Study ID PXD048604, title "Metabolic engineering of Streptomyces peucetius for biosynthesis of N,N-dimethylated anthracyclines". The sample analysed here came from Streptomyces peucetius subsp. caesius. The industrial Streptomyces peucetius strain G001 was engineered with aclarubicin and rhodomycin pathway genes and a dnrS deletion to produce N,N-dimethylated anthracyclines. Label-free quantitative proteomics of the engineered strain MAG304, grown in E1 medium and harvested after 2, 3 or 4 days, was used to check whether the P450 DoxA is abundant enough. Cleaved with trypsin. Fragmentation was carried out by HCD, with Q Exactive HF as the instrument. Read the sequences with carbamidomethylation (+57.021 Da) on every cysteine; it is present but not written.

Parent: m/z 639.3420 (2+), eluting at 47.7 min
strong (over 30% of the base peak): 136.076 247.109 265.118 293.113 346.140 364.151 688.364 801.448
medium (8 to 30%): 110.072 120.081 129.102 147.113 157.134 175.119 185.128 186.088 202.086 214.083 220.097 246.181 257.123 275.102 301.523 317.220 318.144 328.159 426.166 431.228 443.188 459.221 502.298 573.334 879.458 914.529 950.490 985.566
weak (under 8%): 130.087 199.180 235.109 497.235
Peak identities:
- 147.113: y1 +K
- 246.181: y2 +V
- 317.220: y3 +A
- 502.298: y5 +AN
- 573.334: y6 +A
- 688.364: y7 +D
- 801.448: y8 +L
- 914.529: y9 +L
- 985.566: y10 +A
- 293.113: b2 +EY
- 364.151: b3 +A
- 129.102: y1-H2O
- 130.087: y1-NH3
- 275.102: b2-H2O
- 346.140: b3-H2O
- 459.221: b4-H2O
- 265.118: a2
- 157.134: int(AL-CO)
- 185.128: int(AL)
- 186.088: int(AN)
- 235.109: int(YA)
- 257.123: int(AAN)
- 328.159: int(AANA)
- 136.076: immonium Y
Match: EYALLDAANAVK, probability 99%
Elemental formula: C57H92N14O19
Mass error: +2.4 ppm
Matched intensity: 74%
Cleavages seen: 9 of 11
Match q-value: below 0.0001
Neutral mass: 1276.669 Da
Order not shown by the fragments: E1-Y2, A8-N9